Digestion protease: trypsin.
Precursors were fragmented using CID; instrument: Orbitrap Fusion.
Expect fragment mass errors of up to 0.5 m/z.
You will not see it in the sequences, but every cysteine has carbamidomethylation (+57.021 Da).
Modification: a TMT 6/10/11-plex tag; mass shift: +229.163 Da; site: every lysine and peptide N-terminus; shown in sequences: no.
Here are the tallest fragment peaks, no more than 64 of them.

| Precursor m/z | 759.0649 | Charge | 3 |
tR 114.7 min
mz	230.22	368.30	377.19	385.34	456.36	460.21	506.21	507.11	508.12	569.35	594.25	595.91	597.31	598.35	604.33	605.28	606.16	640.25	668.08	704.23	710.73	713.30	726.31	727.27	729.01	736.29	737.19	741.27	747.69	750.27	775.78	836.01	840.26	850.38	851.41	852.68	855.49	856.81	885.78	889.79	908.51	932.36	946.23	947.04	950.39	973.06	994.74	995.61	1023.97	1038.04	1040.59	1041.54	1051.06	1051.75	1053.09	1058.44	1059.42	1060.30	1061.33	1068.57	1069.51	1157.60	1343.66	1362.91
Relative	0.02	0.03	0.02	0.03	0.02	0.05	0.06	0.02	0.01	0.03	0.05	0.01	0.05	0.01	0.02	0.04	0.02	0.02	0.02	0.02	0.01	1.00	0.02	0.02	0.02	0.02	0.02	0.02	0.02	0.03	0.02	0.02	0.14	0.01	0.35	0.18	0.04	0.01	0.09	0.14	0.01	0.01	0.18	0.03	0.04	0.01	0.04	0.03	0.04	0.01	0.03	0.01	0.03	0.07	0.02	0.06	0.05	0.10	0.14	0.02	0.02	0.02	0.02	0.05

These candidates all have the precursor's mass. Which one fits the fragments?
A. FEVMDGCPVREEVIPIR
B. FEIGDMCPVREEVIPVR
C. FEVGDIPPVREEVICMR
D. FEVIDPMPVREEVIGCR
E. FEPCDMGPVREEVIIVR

The answer is A. The matched b and y ions number 23 for A, 6 for B, 9 for C, 9 for D and 7 for E.

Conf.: 99%
Matched peaks: 385.34 -> y3+ +PIR, 597.31 -> y5+ +VI, 855.49 -> y7+ +EE, 713.30 -> y12++, 885.78 -> y15++ +VMD, 950.39 -> y16++ +E, 377.19 -> b1+ +F, 506.21 -> b2+ +E, 605.28 -> b3+ +V, 851.41 -> b5+ +MD, 1068.57 -> b7+ +GC, 840.26 -> b12++, 889.79 -> b13++ +V, 946.23 -> b14++ +I, 994.74 -> b15++ +P, 1051.06 -> b16++ +I, 507.11 -> b2+ 13C, 598.35 -> y5+ 13C, 606.16 -> b3+ 13C, 1069.51 -> b7+ 13C